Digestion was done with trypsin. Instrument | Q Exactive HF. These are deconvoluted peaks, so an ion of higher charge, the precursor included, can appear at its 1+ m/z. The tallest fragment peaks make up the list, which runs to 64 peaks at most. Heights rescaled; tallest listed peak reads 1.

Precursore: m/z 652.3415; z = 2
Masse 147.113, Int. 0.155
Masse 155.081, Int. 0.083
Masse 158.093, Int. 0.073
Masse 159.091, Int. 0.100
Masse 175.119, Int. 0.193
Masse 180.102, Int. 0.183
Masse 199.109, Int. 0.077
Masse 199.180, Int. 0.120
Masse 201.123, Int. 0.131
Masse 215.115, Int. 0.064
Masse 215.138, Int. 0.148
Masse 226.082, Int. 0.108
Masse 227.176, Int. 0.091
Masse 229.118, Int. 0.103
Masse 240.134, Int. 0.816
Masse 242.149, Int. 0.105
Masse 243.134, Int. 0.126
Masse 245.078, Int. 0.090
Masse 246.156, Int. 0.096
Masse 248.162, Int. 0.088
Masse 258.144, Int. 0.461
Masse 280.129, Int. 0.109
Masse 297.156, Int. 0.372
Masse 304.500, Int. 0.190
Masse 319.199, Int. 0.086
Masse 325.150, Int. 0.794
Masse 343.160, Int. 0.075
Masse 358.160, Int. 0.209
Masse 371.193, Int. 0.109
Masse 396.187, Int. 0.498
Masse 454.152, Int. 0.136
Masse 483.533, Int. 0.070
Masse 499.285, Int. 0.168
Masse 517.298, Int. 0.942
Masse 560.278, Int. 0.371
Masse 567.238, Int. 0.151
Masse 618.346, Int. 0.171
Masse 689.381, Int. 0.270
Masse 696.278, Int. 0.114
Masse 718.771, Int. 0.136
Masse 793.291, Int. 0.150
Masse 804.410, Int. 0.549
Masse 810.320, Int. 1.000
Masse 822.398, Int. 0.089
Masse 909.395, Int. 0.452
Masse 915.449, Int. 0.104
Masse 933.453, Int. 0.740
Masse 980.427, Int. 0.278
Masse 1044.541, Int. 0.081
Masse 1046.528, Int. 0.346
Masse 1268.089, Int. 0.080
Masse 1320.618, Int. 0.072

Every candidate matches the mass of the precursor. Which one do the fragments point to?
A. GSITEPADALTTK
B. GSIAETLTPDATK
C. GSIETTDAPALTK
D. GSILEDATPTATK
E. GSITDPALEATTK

Answer: D
Number of matched b and y ions: 4 for A, 5 for B, 4 for C, 10 for D and 4 for E.

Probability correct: 99%
Peak labels: 517.298 = y5, 240.134 = b3-H2O, 933.453 = y9, 804.410 = y8, 258.144 = b3, 1046.528 = y10, 689.381 = y7, 358.160 = internal LED, 618.346 = y6, 499.285 = y5-H2O, 147.113 = y1, 371.193 = internal ATPT, 915.449 = y9-H2O, 248.162 = y2, 319.199 = y3